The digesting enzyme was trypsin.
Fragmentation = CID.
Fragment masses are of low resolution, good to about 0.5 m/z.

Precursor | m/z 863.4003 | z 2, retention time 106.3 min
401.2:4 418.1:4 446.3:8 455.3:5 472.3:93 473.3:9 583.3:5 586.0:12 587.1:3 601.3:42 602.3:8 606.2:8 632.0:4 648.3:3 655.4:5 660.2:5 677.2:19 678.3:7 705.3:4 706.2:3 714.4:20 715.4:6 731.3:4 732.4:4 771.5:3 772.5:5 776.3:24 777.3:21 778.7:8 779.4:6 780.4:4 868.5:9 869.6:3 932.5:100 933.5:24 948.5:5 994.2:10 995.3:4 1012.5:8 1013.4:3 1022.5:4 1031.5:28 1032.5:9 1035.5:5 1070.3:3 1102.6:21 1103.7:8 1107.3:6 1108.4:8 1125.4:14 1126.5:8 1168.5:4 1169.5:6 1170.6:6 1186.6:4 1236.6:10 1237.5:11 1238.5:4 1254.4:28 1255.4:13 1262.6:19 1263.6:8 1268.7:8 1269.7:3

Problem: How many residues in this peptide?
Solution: Its length is 15 residues.

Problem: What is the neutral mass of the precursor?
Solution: Mass (neutral) 1724.786 Da, computed as (m/z − 1.00728) × 2.

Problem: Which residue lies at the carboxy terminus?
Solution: R, that is, arginine.

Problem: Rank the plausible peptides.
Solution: {"ENGYC[Carbamidomethyl]AVAM[Oxidation]IEPSLR": "99%"}

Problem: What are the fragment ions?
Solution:
932.5  y_8
472.3  y_4
601.3  y_5
1031.5  y_9
1254.4  b_11
776.3  b_7-H2O
933.5  y_8 iso1
1102.6  y_10
714.4  y_6
1262.6  y_11
677.2  b_6-H2O
1125.4  b_10
1255.4  b_11 iso1
1237.5  b_11-NH3
473.3  y_4 iso1
1032.5  y_9 iso1
1108.4  b_10-NH3
446.3  b_4-H2O
1012.5  b_9
606.2  b_5-H2O
602.3  y_5 iso1
1263.6  y_11 iso1
1103.7  y_10 iso1
1126.5  b_10 iso1
715.4  y_6 iso1
455.3  y_4-NH3
583.3  y_5-H2O
1238.5  b_11-NH3 iso1
632.0  y_11++
1013.4  b_9 iso1